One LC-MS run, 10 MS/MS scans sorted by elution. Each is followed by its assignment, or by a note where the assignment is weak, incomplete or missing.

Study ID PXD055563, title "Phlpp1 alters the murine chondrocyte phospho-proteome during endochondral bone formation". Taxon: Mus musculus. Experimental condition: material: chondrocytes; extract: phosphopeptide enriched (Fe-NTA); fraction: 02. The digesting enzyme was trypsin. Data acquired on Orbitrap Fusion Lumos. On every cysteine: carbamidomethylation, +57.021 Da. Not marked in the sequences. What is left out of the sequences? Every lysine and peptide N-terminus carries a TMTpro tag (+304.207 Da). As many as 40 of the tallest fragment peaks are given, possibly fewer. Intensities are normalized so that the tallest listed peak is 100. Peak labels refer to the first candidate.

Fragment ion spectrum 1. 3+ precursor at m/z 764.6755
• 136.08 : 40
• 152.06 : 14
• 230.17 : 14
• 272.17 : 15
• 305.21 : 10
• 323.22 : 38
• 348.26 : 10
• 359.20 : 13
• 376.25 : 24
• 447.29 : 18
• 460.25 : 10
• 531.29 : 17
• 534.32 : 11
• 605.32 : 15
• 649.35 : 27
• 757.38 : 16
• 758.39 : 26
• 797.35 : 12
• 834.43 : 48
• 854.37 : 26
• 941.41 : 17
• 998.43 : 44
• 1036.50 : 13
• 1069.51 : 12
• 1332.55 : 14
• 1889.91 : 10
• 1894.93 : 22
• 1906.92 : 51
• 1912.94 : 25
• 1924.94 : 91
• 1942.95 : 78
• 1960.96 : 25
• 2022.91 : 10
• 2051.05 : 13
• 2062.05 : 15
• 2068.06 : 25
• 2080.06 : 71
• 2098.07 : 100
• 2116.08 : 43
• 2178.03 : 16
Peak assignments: y2 = 272.17; y3 = 359.20; y4 = 460.25; y5 = 531.29; y7 = 757.38; b1 = 376.25; b2 = 447.29; b3 = 534.32; b4 = 649.35; b6 = 834.43; a1 = 348.26; imm Y = 136.08; whole tag = 305.21
Rank 1: AASDGQYENQS(+79.97)PEATSPR [possible, 50%]; or AASDGQY(+79.97)ENQSPEATSPR [possible, 45%]
These differ only in where the modification sits.

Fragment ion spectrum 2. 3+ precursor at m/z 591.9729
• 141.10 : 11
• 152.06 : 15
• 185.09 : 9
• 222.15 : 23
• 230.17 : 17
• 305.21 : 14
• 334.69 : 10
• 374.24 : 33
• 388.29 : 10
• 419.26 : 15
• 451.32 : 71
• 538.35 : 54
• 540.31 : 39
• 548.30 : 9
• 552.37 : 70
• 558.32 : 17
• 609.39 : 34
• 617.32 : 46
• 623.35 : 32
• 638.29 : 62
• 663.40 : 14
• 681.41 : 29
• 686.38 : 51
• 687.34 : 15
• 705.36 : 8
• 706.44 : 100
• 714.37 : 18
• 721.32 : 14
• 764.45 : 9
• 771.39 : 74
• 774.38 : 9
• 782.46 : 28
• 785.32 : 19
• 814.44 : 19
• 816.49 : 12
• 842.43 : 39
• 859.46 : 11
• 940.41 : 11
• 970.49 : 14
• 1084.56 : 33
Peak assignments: y1 = 451.32; y2 = 538.35; y3 = 609.39; y4 = 706.44; b1 = 419.26; b2 = 548.30; b6 = 940.41; y5-H2O = 816.49; b3-H3PO4 = 617.32; b4-H3PO4 = 714.37; b5-H3PO4 = 771.39; b6-H3PO4 = 842.43; b7-H3PO4 = 970.49; whole tag = 305.21
Rank 1: NES(+79.97)PGAQPASK [confident, 99%]

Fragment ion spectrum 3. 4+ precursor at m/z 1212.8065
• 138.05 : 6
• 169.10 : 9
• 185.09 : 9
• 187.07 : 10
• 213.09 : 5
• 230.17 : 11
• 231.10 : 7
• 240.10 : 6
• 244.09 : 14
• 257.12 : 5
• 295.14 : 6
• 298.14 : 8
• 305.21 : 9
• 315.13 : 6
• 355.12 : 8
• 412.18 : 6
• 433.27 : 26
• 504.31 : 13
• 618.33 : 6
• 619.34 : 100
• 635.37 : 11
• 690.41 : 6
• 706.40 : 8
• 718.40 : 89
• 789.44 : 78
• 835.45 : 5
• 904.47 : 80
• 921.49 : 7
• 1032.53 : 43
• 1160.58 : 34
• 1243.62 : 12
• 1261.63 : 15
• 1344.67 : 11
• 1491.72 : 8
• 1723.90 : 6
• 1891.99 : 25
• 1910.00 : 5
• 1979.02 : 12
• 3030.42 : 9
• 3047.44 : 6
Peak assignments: b1 = 433.27; b2 = 504.31; b3 = 619.34; b4 = 718.40; b5 = 789.44; b6 = 904.47; b7 = 1032.53; b8 = 1160.58; b9 = 1261.63; b11 = 1491.72; y3-H3PO4 = 635.37; y4-H3PO4 = 706.40; y5-H3PO4 = 835.45; y12-H3PO4 = 1910.00; b9-H2O = 1243.62; b10-H2O = 1344.67; a4 = 690.41; int PA = 169.10; int AD = 187.07; int TE-H2O = 213.09; int TE = 231.10; int DQ = 244.09; int QQ = 257.12; int PAE = 298.14; int ADQ = 315.13; int PAEN = 412.18; whole tag = 305.21
Rank 1: QADVADQQTTELPAENGETENQS(+79.97)PASEEEKEAKS(+79.97)D [likely, 75%]; or QADVADQQTTELPAENGET(+79.97)ENQSPASEEEKEAKS(+79.97)D [unlikely, 10%]
These differ only in where the modification sits.

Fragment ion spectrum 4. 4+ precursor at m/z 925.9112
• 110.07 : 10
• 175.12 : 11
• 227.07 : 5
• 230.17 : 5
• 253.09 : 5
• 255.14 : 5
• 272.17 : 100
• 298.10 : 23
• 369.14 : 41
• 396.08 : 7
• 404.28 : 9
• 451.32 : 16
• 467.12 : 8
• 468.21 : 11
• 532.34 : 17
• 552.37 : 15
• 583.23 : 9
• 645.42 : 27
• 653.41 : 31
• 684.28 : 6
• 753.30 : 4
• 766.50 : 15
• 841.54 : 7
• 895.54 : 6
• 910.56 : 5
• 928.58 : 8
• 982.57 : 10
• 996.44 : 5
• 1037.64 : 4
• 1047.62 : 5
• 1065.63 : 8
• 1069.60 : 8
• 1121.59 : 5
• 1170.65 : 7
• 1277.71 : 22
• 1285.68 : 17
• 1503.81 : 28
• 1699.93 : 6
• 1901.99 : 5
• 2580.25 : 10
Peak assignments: y1 = 175.12; y2 = 272.17; y8 = 996.44; b1 = 404.28; b2 = 532.34; b3 = 645.42; b5 = 841.54; b6 = 928.58; b7 = 1065.63; b9 = 1277.71; b11 = 1503.81; b13 = 1699.93; b15 = 1901.99; y2-NH3 = 255.14; b6-H2O = 910.56; b7-H2O = 1047.62; a7 = 1037.64; int HD = 253.09; imm H = 110.07
Rank 1: VQIPVSHPDPEPVSDNEDDS(+79.97)YDEEVHDPR [possible, 50%]; or VQIPVSHPDPEPVSDNEDDSY(+79.97)DEEVHDPR [unlikely, 25%]; or VQIPVSHPDPEPVS(+79.97)DNEDDSYDEEVHDPR [unlikely, 15%]
These differ only in where the modification sits.

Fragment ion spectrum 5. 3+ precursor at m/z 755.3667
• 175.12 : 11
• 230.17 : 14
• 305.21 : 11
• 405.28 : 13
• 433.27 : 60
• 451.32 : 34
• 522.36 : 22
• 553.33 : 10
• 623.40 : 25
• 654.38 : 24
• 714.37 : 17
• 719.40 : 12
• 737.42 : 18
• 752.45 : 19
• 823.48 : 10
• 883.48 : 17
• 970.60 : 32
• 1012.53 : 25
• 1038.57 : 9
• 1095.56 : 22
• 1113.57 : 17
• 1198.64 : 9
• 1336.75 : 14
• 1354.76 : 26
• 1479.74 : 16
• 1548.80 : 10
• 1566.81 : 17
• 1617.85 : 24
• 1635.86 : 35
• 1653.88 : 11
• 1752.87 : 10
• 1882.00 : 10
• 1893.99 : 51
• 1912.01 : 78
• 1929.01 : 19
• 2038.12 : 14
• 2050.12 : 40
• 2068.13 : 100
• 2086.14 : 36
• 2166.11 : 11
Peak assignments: y1 = 175.12; y5 = 970.60; b1 = 433.27; y9-H3PO4 = 1354.76; b4-H3PO4 = 714.37; a1 = 405.28; whole tag = 305.21
Rank 1: QPS(+79.97)DSS(+79.97)IDKYVTR [possible, 50%]; or QPS(+79.97)DS(+79.97)SIDKYVTR [unlikely, 35%]
These differ only in where the modification sits.
Probable second peptide in the scan: TFTTQETITNAETAK/3 at m/z 755.41, with y1 = 451.32; y2 = 522.36; b2 = 553.33; y3 = 623.40; b3 = 654.38; y4 = 752.45; y5 = 823.48; b5 = 883.48; b6 = 1012.53; y7 = 1038.57; b7 = 1113.57

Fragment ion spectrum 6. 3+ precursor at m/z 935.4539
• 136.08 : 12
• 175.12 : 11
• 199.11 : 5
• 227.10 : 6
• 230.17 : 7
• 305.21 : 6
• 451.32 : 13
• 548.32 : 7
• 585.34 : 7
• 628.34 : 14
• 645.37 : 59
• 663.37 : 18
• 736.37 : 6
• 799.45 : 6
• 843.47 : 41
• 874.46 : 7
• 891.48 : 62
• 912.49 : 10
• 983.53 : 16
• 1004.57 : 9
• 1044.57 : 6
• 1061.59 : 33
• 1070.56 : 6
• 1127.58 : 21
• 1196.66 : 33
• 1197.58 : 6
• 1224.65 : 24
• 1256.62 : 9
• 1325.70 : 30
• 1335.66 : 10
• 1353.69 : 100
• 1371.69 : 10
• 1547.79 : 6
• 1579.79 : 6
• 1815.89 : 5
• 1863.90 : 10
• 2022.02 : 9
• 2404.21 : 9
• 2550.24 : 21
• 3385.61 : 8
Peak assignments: y1 = 175.12; y4 = 548.32; y5 = 645.37; y7 = 843.47; b3 = 663.37; b5 = 891.48; b6 = 1004.57; b7 = 1061.59; b8 = 1224.65; b9 = 1353.69; b11 = 1579.79; y5-NH3 = 628.34; y8-H3PO4 = 912.49; y9-H3PO4 = 983.53; y10-H3PO4 = 1070.56; y11-H3PO4 = 1127.58; y12-H3PO4 = 1256.62; y17-H3PO4 = 1815.89; b5-NH3 = 874.46; b7-NH3 = 1044.57; b15-H3PO4 = 1863.90; a8 = 1196.66; a9 = 1325.70; int PT = 199.11; int EP = 227.10; imm Y = 136.08; whole tag = 305.21
Rank 1: RSDLDLGYEPEGSAS(+79.97)PTPPYLR [confident, 98%]

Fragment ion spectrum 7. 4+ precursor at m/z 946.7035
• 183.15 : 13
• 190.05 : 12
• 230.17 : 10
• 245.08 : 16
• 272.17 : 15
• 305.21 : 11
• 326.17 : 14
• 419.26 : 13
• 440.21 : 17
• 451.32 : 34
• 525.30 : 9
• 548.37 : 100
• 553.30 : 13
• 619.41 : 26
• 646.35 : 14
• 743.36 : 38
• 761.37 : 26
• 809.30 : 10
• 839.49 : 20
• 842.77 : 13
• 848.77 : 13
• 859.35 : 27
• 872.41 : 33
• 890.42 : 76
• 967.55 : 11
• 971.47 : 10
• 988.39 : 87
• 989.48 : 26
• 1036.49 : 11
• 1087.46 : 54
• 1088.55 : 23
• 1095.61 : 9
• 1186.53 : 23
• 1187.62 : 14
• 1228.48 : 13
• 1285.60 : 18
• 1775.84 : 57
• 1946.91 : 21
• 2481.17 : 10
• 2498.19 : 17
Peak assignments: y1 = 451.32; y2 = 548.37; y3 = 619.41; y5 = 839.49; y6 = 967.55; y7 = 1095.61; y13 = 1775.84; y15 = 1946.91; b1 = 419.26; b5 = 859.35; b6 = 988.39; b7 = 1087.46; b8 = 1186.53; b9 = 1285.60; y20-H2O = 2481.17; b4-H3PO4 = 646.35; b5-H3PO4 = 761.37; b6-H3PO4 = 890.42; b7-H3PO4 = 989.48; b8-H3PO4 = 1088.55; b9-H3PO4 = 1187.62; int DE = 245.08; int PLD = 326.17; int PLDN = 440.21; int PLDNL = 553.30; whole tag = 305.21
Rank 1: NSS(+79.97)ADEVVVPLDNLGNPNCDGHQQGYAPK [possible, 55%]; or NS(+79.97)SADEVVVPLDNLGNPNCDGHQQGYAPK [possible, 40%]
These differ only in where the modification sits.

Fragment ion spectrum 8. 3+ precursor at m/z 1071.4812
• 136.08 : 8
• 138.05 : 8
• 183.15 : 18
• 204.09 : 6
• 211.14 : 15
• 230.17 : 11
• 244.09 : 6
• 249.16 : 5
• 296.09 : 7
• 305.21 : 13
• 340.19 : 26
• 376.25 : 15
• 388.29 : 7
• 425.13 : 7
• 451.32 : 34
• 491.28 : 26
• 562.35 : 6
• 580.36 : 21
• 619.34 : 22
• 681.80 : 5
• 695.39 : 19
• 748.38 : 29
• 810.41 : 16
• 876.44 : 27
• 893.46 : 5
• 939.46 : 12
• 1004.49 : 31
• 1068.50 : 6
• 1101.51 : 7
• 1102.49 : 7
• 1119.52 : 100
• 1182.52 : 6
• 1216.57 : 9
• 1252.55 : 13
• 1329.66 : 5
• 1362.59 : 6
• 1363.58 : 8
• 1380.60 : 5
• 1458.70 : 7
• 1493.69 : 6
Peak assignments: y1 = 451.32; y2 = 580.36; y3 = 695.39; y4 = 810.41; y5 = 939.46; y6 = 1068.50; b1 = 376.25; b2 = 491.28; b3 = 619.34; b4 = 748.38; b5 = 876.44; b6 = 1004.49; b7 = 1119.52; b8 = 1216.57; b9 = 1329.66; b10 = 1458.70; y2-H2O = 562.35; y8-H3PO4 = 1252.55; y9-H3PO4 = 1380.60; y10-H3PO4 = 1493.69; b7-H2O = 1101.51; b7-NH3 = 1102.49; int PL-CO = 183.15; int PL = 211.14; int DQ = 244.09; int PLE = 340.19; imm Y = 136.08; whole tag = 305.21
Rank 1: ADQEQQDPLEYLQS(+79.97)DEEDDEK [confident, 99%]

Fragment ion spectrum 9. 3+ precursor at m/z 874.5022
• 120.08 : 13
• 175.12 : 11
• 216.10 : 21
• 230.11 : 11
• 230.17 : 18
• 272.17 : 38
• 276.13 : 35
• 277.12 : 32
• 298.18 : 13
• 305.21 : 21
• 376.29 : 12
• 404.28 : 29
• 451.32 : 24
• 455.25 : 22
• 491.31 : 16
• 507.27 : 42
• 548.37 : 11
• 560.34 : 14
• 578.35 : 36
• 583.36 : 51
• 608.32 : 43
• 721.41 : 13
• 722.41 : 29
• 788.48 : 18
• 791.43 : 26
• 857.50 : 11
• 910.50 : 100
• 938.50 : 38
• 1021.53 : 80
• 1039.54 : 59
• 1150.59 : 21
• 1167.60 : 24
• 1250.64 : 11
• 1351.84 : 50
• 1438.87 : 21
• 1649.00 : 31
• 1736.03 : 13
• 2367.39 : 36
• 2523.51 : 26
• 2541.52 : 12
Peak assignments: y1 = 175.12; y2 = 272.17; y5 = 583.36; b1 = 404.28; b2 = 491.31; b3 = 578.35; b5 = 788.48; y10-H3PO4 = 1351.84; y11-H3PO4 = 1438.87; y13-H3PO4 = 1649.00; y14-H3PO4 = 1736.03; b3-H2O = 560.34; b6-H2O = 857.50; a1 = 376.29; int SPL = 298.18; whole tag = 305.21
Rank 1: VSSPLSPLSPGIKS(+79.97)PTIPR [confident, 98%]

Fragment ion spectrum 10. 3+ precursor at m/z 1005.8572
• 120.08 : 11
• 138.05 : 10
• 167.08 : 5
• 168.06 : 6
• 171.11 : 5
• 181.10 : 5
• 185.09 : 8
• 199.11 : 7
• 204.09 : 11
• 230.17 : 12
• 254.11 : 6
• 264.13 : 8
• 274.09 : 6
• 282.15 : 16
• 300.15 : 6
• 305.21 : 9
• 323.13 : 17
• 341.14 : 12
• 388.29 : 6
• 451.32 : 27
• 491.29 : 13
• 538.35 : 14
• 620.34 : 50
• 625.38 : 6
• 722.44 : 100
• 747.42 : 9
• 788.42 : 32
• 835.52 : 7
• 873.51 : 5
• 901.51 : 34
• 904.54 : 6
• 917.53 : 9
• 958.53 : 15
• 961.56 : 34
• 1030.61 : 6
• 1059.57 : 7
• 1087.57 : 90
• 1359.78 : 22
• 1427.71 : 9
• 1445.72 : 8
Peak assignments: y1 = 451.32; y2 = 538.35; y3 = 625.38; y4 = 722.44; y5 = 835.52; b1 = 491.29; b2 = 620.34; b4 = 788.42; b5 = 901.51; b6 = 958.53; b7 = 1087.57; b11 = 1445.72; y6-H3PO4 = 904.54; y7-H3PO4 = 961.56; y11-H3PO4 = 1359.78; b11-H2O = 1427.71; a5 = 873.51; a7 = 1059.57; int PS-H2O = 167.08; int LG = 171.11; int PT-H2O = 181.10; int PS = 185.09; int PT = 199.11; int LGE-H2O = 282.15; int LGE = 300.15; whole tag = 305.21
Rank 1: WEPALGEPSSSIPTTVGS(+79.97)LPSSK [confident, 98%]